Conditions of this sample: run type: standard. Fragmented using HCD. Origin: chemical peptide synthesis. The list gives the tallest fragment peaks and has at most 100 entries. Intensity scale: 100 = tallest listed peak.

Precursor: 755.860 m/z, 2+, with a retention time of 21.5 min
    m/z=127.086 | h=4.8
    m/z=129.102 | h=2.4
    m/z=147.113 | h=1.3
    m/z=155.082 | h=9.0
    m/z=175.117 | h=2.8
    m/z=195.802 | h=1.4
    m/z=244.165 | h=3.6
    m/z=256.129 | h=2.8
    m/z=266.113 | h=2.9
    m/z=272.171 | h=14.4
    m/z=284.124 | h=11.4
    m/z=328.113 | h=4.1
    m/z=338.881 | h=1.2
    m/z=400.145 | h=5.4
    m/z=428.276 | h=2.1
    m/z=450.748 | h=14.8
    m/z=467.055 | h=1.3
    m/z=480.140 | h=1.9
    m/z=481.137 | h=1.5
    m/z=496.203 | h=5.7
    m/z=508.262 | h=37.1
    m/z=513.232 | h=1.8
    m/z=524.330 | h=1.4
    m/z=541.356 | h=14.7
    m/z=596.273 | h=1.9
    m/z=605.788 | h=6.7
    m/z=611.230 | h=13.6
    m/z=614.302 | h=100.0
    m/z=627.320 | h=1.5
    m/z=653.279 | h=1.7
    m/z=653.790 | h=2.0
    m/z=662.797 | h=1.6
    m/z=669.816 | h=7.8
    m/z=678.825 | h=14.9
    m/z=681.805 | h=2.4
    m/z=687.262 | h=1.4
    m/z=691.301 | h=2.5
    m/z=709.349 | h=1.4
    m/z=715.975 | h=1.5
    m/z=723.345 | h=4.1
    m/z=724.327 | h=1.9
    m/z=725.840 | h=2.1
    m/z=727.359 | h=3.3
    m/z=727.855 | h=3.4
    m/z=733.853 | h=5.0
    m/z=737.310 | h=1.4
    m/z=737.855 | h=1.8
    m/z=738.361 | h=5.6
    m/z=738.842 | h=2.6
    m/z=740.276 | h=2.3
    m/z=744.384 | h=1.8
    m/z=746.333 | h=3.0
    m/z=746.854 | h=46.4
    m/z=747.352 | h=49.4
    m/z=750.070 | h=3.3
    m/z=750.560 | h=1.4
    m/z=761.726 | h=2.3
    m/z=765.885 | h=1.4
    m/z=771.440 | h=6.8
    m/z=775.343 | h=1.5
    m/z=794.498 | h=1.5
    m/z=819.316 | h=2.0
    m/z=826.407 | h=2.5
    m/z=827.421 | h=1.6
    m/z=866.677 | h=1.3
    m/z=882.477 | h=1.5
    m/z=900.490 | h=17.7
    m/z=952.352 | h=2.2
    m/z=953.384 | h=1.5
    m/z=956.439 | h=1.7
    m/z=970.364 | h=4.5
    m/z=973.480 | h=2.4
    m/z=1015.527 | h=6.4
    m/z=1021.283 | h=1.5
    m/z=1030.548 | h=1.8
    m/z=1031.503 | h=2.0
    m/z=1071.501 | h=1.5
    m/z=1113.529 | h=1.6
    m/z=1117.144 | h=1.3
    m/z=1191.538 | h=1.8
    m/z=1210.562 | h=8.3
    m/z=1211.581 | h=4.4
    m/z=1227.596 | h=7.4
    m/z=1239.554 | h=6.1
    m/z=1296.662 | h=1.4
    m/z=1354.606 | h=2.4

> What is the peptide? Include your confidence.
1. GPEPDDETELRPR | 99%

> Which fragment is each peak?
614.302 (y10^2) | 747.352 (precursor-NH3^2) | 746.854 (precursor-H2O^2) | 508.262 (y8^2) | 900.490 (y7) | 678.825 (y11^2) | 450.748 (y7^2) | 541.356 (y4) | 272.171 (y2) | 611.230 (b6) | 284.124 (b3) | 155.082 (b2) | 1210.562 (y10-NH3) | 669.816 (y11-H2O^2) | 1227.596 (y10) | 771.440 (y6) | 605.788 (y10-NH3^2) | 1015.527 (y8) | 1239.554 (b11) | 496.203 (b5) | 127.086 (a2) | 970.364 (b9) | 328.113 (internal PDD) | 266.113 (b3-H2O) | 256.129 (a3) | 175.117 (y1) | 740.276 (b7) | 952.352 (b9-H2O) | 428.276 (y3) | 1113.529 (y9-NH3) | 882.477 (y7-H2O) | 524.330 (y4-NH3)

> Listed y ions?
y1, y2, y3, y4, y6, y7, y8, y10 and y11.

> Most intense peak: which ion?
The m/z 614.302 peak is y10^2, meaning the last 10 residues (PDDETELRPR), charge 2+.

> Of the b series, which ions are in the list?
b2, b3, b5, b6, b7, b9 and b11.